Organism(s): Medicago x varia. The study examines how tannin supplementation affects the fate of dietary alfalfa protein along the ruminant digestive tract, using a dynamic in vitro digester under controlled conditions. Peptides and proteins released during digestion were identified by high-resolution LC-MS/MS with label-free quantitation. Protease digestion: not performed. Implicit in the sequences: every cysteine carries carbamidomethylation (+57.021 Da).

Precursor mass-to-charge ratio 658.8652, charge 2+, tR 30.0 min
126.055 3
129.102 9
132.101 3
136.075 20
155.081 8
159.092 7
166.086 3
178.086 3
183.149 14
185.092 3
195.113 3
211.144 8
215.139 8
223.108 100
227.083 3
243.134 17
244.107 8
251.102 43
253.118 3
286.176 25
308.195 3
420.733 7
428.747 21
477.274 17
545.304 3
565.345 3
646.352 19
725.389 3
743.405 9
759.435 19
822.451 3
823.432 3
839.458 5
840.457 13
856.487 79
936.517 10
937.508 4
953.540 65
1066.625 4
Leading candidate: SYLPPLTREQL
ID confidence: 99%
Chemical formula: C60H97N15O18; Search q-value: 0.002; Precursor neutral mass: 1315.716 Da
Peak annotations: 132.10 y1; 545.30 y4; 646.35 y5; 759.44 y6; 856.49 y7; 428.75 y7++; 953.54 y8; 477.27 y8++; 1066.63 y9; 251.10 b2; 243.13 y2-NH3; 839.46 y7-NH3; 936.52 y8-NH3; 223.11 a2; 183.15 int LP-CO; 195.11 int PP; 211.14 int LP; 215.14 int LT; 308.20 int LPP; 565.35 int PPLTR; 725.39 int PLTREQ; 136.08 imm Y